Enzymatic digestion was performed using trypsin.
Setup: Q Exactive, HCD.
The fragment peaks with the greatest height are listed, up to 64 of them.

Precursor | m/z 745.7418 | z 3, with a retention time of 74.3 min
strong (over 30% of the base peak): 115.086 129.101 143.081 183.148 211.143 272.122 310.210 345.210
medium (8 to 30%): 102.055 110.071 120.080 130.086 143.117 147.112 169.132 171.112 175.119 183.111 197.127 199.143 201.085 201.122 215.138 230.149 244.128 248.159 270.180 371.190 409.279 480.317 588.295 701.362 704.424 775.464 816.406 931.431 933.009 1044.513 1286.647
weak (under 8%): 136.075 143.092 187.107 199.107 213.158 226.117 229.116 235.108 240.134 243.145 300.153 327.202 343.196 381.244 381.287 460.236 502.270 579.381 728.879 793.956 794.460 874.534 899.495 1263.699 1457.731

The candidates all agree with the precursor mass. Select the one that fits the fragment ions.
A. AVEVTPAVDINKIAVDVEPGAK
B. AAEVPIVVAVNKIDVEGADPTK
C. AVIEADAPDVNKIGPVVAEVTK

Answer: B
Matches among the b and y ions: 3 for A, 14 for B and 3 for C.

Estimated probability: 99%
Peak labels:
m/z 143.081: b2
m/z 211.143: internal-PI
m/z 272.122: b3
m/z 183.148: internal-PI-CO
m/z 345.210: y3
m/z 129.101: y1-H2O
m/z 115.086: a2
m/z 310.210: internal-VPI
m/z 102.055: Imm-E
m/z 933.009: y18++
m/z 201.122: internal-EV-CO
m/z 169.132: internal-VP-CO
m/z 480.317: internal-PIVVA
m/z 147.112: y1
m/z 409.279: internal-VPIV
m/z 171.112: internal-VA
m/z 931.431: y9
m/z 588.295: y6
m/z 816.406: y8
m/z 130.086: y1-NH3
m/z 1286.647: y12
m/z 1044.513: y10
m/z 143.117: internal-VA-CO
m/z 248.159: y2
m/z 270.180: internal-VVA
m/z 230.149: y2-H2O
m/z 371.190: b4
m/z 197.127: internal-VP
m/z 201.085: internal-AE
m/z 199.143: internal-VV
m/z 244.128: a3
m/z 229.116: internal-EV
m/z 343.196: a4
m/z 199.107: internal-PT
m/z 327.202: y3-H2O
m/z 728.879: y14++
m/z 243.145: internal-NK
m/z 460.236: y4
m/z 579.381: internal-PIVVAV
m/z 213.158: internal-IV
m/z 300.153: internal-AEV